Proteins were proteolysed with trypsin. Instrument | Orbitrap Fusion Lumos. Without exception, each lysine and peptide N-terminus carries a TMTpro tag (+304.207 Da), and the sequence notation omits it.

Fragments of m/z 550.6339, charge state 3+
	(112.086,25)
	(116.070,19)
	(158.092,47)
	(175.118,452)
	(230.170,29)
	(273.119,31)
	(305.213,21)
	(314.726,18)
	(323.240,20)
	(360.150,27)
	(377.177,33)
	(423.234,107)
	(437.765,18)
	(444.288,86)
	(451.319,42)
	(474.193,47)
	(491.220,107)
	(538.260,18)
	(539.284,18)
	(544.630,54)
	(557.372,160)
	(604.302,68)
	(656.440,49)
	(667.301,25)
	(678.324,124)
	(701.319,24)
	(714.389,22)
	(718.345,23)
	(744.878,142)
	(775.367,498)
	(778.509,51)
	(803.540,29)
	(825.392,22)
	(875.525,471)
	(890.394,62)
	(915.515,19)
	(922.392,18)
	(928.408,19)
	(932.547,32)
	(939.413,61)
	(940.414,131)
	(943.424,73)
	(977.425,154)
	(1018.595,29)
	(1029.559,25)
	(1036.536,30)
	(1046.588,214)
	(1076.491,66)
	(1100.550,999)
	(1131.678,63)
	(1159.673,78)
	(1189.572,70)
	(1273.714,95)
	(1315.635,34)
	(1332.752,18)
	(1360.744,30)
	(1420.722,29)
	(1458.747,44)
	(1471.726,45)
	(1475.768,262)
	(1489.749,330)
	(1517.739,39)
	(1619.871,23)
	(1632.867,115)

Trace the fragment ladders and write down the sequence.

Precursor m/z 550.6339, charge 3+, neutral mass 1648.880 Da.

y ladder, starting at 19.018 for water plus a proton, read from the C-terminus:
y1 175.118: +156.100 = R
y3 377.177: +202.059 = possibly A + M, or C + V, or D + S
y4 491.220: +114.043 = N
y5 604.302: +113.082 = L/I
y6 718.345: +114.043 = N
y7 775.367: +57.022 = G
y8 890.394: +115.027 = D
y9 977.425: +87.031 = S
y10 1076.491: +99.066 = V
y11 1189.572: +113.081 = L/I
From the last y ion to the whole peptide (MH+): 460.32 = R with the terminal +304.21

b ions in order from the N-terminus, measured from a proton (1.007):
b ion 875.525: +874.518 = an open gap
b ion 932.547: +57.022 = G
b ion 1046.588: +114.041 = N
b ion 1159.673: +113.085 = L/I
b ion 1273.714: +114.041 = N
b ion 1360.744: +87.030 = S
b ion 1475.768: +115.024 = D
Taking water and the last b ion from MH+ leaves 156.11 = R

The sequence assigned to this spectrum is RLVSDGNINSDR, and its computed mass is 1648.882 Da. The masses do not tell L from I, so that choice is not read from the ladders.

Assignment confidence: 0.99
Peak annotations:
175.12 → y1
377.18 → y3
491.22 → y4
604.30 → y5
718.35 → y6
775.37 → y7
890.39 → y8
977.43 → y9
1076.49 → y10
1189.57 → y11
875.53 → b5
932.55 → b6
1046.59 → b7
1159.67 → b8
1273.71 → b9
1360.74 → b10
1475.77 → b11
158.09 → y1-NH3
273.12 → y2-NH3
360.15 → y3-NH3
474.19 → y4-NH3
701.32 → y6-NH3
557.37 → b2-NH3
656.44 → b3-NH3
915.52 → b6-NH3
1029.56 → b7-NH3
1458.75 → b11-NH3
1018.60 → a7
1131.68 → a8
1332.75 → a10
544.63 → precursor-H2O+++
112.09 → imm. R-NH3
305.21 → tag ion